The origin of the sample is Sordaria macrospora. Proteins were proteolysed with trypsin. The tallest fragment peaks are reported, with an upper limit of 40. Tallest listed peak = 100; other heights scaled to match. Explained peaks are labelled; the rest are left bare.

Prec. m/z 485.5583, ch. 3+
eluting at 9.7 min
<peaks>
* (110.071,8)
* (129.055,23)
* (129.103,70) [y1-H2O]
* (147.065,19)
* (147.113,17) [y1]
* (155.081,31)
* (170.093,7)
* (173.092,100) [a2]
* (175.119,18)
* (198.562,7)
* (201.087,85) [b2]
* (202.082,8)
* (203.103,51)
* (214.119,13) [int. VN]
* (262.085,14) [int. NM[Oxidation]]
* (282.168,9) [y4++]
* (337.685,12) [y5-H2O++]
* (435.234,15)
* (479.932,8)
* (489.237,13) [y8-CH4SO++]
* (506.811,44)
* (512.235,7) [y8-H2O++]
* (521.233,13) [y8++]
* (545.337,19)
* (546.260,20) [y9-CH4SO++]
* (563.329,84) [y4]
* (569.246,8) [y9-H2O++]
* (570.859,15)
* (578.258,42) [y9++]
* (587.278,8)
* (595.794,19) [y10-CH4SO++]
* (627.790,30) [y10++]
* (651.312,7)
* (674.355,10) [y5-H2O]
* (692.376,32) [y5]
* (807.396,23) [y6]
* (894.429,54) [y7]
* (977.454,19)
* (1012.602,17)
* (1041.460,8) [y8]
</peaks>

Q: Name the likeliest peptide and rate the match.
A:
- AEVNM[Oxidation]SDEPYRK (confident, 99%)

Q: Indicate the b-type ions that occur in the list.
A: b2.

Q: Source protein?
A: Uncharacterized protein (SMACR_00871, A0A8S9A7H8), residues 163 to 174.

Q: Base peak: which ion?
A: For m/z 173.092, the assignment is a2: the first 2 residues (AE), charge 1+, minus CO.

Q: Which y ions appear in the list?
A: y1, y4, y5, y6, y7, y8, y9 and y10.